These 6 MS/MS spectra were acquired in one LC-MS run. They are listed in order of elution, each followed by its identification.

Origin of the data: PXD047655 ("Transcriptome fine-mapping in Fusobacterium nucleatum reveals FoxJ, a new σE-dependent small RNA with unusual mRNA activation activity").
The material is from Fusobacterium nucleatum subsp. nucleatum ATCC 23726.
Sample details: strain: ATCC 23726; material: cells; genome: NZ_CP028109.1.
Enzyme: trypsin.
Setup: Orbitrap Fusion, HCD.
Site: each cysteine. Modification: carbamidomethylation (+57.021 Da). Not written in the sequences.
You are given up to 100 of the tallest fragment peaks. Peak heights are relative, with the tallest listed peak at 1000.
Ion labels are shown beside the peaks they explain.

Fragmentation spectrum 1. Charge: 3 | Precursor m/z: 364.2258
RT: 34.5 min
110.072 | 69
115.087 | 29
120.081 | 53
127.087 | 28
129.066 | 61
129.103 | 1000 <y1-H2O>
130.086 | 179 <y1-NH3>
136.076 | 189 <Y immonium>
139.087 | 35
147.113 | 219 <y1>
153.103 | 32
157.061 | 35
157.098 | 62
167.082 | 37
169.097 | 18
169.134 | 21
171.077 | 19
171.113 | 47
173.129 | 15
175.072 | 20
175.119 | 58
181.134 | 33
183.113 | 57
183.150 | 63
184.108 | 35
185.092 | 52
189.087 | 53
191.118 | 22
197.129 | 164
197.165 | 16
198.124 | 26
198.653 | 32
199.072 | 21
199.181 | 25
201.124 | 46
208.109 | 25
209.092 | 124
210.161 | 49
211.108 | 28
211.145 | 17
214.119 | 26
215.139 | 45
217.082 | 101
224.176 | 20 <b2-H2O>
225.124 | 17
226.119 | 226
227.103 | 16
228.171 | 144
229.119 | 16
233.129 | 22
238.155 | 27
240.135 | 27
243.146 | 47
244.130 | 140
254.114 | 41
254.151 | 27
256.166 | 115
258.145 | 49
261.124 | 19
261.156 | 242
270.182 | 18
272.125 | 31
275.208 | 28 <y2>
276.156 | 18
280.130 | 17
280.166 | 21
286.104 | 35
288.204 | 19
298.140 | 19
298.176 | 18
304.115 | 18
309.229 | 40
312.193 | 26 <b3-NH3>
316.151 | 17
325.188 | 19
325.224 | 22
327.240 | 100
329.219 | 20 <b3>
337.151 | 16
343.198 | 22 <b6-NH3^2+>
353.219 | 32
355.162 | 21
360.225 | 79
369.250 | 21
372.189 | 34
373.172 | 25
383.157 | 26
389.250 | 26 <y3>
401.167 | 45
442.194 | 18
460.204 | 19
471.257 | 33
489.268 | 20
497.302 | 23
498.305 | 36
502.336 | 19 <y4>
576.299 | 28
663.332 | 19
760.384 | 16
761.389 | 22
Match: KLSPYLNKK
Posterior probability: 90%
Further peaks fit a co-eluting peptide: VKVPSSEVNK, charge 3, m/z 362.88; its peaks: b2 228.171, y2 261.156, b3 327.240, y3 360.225, y4 489.268, y5 576.299, y6 663.332, y7 760.384

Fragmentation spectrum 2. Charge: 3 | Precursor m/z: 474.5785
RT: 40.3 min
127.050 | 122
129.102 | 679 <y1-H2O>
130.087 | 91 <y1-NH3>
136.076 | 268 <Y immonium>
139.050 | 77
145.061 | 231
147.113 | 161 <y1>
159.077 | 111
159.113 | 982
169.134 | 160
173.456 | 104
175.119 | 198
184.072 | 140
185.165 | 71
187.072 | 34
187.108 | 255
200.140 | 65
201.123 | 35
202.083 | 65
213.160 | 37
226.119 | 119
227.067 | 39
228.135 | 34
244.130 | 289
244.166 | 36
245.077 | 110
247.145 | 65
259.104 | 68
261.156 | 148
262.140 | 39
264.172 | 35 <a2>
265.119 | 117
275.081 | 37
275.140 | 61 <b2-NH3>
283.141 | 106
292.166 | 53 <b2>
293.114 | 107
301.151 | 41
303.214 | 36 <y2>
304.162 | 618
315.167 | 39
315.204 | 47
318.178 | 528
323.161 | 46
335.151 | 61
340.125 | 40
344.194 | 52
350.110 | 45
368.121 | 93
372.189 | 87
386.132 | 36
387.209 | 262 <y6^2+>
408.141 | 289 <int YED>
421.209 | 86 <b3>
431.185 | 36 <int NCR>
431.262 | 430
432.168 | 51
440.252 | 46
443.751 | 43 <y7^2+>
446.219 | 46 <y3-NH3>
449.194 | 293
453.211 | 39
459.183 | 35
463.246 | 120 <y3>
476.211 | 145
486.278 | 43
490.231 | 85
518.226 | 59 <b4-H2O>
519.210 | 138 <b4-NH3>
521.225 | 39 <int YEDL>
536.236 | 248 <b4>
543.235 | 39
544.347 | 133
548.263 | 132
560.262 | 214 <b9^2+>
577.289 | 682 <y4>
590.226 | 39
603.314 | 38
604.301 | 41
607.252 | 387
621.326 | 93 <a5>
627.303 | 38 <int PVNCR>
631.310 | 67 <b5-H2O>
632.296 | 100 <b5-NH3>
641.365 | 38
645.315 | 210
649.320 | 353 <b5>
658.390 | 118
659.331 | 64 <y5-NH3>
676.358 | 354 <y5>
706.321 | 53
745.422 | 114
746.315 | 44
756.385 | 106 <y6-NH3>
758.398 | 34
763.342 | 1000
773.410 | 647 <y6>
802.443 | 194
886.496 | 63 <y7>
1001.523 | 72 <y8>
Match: KYEDLPVNCRK
Posterior probability: 99%
Further peaks fit a co-eluting peptide: GSGSNLLGNK, charge 2, m/z 473.75; its peaks: b2 145.061, b3 202.083, y2 261.156, y3 318.178, y4 431.262, y5 544.347, y6 658.390, y7 745.422, y8 802.443

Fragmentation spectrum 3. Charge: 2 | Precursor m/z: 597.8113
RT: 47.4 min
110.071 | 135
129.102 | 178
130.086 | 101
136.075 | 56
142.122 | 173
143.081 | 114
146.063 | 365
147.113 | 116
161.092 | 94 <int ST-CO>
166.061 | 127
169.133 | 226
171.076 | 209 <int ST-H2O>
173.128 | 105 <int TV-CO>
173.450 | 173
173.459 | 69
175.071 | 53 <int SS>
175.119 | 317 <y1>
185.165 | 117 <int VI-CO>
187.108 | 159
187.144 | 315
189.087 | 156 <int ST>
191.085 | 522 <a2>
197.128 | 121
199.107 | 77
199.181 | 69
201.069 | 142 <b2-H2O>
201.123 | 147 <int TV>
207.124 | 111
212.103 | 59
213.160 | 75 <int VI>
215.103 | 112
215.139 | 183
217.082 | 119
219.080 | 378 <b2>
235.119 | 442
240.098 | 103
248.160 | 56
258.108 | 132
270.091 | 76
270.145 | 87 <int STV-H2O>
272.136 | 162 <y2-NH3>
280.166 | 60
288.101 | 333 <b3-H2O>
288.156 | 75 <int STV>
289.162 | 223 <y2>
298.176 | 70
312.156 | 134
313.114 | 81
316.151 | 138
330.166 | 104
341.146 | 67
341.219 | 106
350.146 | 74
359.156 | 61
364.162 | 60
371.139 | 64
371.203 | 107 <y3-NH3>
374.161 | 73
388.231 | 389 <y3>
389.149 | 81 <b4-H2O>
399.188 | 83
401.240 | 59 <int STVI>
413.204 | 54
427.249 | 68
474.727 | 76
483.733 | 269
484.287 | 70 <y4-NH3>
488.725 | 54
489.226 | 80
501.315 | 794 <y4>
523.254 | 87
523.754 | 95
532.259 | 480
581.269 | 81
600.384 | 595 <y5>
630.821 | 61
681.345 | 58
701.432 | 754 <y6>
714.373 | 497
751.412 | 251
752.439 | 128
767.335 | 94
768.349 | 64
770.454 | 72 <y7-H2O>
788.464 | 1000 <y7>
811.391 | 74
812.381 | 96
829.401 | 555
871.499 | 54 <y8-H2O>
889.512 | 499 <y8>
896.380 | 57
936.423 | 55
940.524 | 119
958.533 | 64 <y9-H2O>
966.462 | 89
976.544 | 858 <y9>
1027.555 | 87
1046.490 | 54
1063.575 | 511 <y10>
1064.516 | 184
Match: MSSTSTVIVNR
Posterior probability: 99%

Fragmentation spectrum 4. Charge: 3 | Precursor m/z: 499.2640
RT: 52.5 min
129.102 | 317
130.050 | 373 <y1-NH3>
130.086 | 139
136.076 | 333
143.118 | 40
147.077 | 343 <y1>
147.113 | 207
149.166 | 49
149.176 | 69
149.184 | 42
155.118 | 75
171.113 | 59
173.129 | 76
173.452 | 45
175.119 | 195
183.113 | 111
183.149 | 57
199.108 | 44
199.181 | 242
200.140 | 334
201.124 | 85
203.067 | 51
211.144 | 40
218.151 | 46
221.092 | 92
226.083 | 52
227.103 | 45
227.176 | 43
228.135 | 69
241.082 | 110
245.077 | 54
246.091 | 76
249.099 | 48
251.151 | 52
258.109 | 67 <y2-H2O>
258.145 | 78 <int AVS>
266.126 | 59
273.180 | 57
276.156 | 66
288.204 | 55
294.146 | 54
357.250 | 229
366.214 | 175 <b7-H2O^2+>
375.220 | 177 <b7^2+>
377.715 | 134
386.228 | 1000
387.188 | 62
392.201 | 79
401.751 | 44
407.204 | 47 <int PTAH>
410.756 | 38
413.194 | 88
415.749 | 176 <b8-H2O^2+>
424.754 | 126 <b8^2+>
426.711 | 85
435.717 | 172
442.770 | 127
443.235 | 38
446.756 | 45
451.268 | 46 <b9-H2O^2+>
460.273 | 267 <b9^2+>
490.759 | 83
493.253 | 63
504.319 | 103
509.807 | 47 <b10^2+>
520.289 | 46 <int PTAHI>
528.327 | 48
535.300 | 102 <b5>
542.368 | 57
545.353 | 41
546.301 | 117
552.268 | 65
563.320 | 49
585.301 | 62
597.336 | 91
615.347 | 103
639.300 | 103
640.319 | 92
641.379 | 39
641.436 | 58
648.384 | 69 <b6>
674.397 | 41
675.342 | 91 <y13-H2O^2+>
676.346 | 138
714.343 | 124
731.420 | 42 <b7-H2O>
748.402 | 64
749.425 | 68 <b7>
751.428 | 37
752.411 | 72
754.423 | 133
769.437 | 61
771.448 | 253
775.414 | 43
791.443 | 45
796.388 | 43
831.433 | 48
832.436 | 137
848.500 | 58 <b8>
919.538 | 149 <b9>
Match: KPTAHITVAVSDEQ
Posterior probability: 99%

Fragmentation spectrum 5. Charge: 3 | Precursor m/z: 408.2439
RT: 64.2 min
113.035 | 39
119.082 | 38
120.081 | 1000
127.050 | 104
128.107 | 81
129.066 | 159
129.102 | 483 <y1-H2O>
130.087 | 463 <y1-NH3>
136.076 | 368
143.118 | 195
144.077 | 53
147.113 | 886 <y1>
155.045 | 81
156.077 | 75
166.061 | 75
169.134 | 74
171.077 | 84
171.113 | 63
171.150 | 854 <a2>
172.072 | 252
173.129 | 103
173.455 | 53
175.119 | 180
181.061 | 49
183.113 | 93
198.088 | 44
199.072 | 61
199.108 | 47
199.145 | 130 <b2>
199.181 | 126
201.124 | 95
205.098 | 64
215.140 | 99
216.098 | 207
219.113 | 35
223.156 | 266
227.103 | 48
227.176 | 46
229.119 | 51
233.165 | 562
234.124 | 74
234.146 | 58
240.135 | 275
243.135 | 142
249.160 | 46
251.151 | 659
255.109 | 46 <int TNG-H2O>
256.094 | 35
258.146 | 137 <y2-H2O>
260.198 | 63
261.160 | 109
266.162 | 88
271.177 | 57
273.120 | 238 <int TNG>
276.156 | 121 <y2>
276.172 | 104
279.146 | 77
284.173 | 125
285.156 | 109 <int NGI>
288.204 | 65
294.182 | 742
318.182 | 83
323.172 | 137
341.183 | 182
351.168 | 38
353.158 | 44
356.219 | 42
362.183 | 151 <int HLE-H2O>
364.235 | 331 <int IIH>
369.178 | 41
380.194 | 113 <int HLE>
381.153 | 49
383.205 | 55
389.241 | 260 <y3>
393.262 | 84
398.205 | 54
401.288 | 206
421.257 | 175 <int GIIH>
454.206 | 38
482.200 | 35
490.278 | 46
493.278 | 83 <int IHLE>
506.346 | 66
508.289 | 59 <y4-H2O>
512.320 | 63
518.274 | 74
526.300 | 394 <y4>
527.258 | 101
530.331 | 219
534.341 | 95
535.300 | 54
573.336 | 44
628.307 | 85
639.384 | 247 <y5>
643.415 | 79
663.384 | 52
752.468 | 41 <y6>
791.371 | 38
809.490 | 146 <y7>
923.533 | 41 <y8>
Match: VVTNGIIHLEK
Posterior probability: 99%
Further peaks fit a co-eluting peptide: FGIIYTGGEHK, charge 3, m/z 407.88; its peaks: b2 205.098, y2 284.173, b3 318.182, y5 527.258, y6 628.307, y7 791.371

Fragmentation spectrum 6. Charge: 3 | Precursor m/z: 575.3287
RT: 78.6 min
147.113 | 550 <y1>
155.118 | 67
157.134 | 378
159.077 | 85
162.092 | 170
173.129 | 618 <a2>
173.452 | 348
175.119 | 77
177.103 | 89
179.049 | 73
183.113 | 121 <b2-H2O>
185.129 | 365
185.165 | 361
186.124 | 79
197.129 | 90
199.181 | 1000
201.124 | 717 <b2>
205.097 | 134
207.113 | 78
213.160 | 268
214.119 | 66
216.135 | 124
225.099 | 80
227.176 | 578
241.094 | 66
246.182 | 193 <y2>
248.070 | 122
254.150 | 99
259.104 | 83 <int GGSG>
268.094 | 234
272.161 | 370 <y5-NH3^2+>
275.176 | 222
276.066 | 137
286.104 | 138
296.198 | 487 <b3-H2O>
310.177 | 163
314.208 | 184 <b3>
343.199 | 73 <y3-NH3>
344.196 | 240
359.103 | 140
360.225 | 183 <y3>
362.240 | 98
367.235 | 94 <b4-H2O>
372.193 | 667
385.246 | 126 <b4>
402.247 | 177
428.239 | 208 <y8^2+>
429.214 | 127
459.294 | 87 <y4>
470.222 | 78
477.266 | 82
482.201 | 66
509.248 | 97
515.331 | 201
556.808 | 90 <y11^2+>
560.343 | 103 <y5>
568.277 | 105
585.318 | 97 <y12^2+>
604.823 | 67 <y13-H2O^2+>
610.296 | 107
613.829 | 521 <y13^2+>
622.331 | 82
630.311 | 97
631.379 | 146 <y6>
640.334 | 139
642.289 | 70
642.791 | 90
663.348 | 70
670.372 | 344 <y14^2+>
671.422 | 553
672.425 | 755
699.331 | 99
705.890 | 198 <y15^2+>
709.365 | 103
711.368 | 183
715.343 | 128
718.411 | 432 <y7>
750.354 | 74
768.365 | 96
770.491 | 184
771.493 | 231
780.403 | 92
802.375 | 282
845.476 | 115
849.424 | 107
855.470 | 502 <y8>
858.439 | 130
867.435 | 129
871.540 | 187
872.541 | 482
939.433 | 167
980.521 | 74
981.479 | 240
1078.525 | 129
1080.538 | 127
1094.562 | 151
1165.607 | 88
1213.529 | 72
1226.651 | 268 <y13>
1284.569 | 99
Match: LSLALGGSGIHSATVNVK
Posterior probability: 99%
Further peaks fit a co-eluting peptide: IIGDKTDLYAQGYFAYDSKK, charge 4, m/z 574.79; its peaks: b2 227.176, y3 362.240, y4 477.266, y5 640.334, y6 711.368, y7 858.439, y9 1078.525